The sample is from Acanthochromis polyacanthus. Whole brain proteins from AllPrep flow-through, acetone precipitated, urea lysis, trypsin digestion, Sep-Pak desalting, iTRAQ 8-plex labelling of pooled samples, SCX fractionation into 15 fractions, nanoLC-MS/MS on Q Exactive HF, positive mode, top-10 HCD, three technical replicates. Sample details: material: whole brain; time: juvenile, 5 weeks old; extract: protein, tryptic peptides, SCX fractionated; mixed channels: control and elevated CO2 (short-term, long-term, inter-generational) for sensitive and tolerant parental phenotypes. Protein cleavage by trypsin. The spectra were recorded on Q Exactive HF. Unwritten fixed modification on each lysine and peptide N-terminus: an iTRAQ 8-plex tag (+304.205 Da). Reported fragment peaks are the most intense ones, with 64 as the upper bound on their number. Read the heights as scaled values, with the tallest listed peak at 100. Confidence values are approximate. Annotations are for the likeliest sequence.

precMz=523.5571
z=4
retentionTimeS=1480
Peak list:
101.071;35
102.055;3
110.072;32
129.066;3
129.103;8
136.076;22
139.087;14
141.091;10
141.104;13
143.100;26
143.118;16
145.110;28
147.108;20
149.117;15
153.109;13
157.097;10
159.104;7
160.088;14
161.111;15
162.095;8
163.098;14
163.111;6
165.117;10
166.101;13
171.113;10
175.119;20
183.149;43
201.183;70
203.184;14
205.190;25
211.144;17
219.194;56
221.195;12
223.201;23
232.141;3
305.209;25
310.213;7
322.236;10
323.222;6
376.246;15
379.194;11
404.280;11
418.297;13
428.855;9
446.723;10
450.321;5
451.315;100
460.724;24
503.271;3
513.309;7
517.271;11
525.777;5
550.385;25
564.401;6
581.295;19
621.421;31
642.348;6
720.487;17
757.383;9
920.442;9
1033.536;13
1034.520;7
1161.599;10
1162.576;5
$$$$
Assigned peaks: 451.315 -> y1 | 550.385 -> y2 | 621.421 -> y3 | 720.487 -> y4 | 376.246 -> b1 | 513.309 -> b2 | 642.348 -> b3 | 757.383 -> b4 | 379.194 -> b4++ | 920.442 -> b5 | 460.724 -> b5++ | 1033.536 -> b6 | 517.271 -> b6++ | 1161.599 -> b7 | 581.295 -> b7++ | 310.213 -> int. PLV | 101.071 -> imm. Q | 102.055 -> imm. E | 110.072 -> imm. H | 136.076 -> imm. Y | 305.209 -> cleaved tag
First choice: AHEN[Deamidated]YLQPLVAVK (high, 99%)
Mods: deamidation on N4; Chemical formula: C82[13C]14H155N23[15N]2O26; Calculated mass: 2090.1985 Da; Bonds covered: 11 of 12; Protein match: Sodium/potassium-transporting ATPase subunit beta (A0A3Q1F2J2); Position in protein: 223-235; Organism: Acanthochromis polyacanthus; Neutral mass: 2090.199 Da